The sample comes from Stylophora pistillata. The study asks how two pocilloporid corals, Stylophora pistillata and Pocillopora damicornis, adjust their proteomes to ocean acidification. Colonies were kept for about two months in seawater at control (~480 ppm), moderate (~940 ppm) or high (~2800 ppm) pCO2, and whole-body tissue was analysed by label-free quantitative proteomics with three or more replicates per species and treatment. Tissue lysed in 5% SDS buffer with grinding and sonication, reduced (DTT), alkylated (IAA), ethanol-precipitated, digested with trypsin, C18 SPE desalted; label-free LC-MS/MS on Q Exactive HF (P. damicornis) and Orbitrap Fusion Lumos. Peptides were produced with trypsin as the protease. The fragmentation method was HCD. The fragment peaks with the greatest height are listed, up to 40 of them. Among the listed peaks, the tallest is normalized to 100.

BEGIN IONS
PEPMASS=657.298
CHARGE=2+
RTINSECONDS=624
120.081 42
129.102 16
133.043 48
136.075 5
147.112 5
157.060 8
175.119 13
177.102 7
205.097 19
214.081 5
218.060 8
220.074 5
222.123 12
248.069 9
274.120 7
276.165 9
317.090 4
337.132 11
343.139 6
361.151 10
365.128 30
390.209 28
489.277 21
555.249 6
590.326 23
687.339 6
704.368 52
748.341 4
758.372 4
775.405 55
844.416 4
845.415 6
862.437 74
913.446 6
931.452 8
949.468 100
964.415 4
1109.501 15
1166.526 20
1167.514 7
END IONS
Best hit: FGC[Carbamidomethyl]SSANTVNTR [near certain, 99%]
Chemical formula: C52H84N18O20S; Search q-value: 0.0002; Protein match: receptor protein-tyrosine kinase (Ret, A0A2B4RJK9); Protein positions: 392-403; Protein's organism: Stylophora pistillata; Measured neutral mass: 1312.581 Da; Residues whose order the peaks leave open: none
Annotation:
- imm. F, 120.081
- imm. C(cam), 133.043
- y1, 175.119
- a2, 177.102
- b2, 205.097
- int. GC[Carbamidomethyl], 218.060
- int. C[Carbamidomethyl]S-CO, 220.074
- int. C[Carbamidomethyl]S, 248.069
- y2, 276.165
- a3, 337.132
- b3, 365.128
- y3, 390.209
- y4, 489.277
- y10++, 555.249
- y5, 590.326
- y6-NH3, 687.339
- y6, 704.368
- y7-NH3, 758.372
- y7, 775.405
- y8-NH3, 845.415
- y8, 862.437
- y9-H2O, 931.452
- y9, 949.468
- y10, 1109.501
- y11, 1166.526